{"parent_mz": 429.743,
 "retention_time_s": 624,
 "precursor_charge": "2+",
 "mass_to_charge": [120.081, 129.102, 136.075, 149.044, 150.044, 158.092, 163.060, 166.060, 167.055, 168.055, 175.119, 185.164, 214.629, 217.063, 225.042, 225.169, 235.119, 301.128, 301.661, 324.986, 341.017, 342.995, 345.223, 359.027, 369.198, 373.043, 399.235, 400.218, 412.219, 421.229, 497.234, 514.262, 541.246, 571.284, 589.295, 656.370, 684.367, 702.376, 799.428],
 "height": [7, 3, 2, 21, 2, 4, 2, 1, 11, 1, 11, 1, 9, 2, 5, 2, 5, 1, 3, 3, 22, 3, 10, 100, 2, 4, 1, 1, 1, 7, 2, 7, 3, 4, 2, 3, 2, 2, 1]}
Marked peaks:
  175.119 y1 +R
  345.223 y3 +GI
  589.295 y5 +ED
  702.376 y6 +I
  399.235 b3 +RIE
  514.262 b4 +D
  571.284 b5 +G
  684.367 b6 +I
  158.092 y1-NH3
  497.234 b4-NH3
  656.370 a6
  421.229 p-NH3++
Peptide call: RIEDGIR, probability 99%
Modified residues: none | Chemical formula: C35H63N13O12 | Bonds covered: 6 of 6 | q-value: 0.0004

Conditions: The specimen is from Mus musculus. The study compares the proteome of small extracellular vesicles isolated from orthotopic prostate tumours in nude mice with those from normal prostate tissue, to find metabolic changes linked to prostate cancer. Tumours came from implanted luciferase-labelled prostate cancer cells, and tissues were harvested after four weeks. Recorded for this sample: material: prostate tissue small extracellular vesicles; extract: ultracentrifugation with iodixanol density cushion. Protease used: trypsin. Mass spectrometer Q Exactive HF, fragmentation HCD.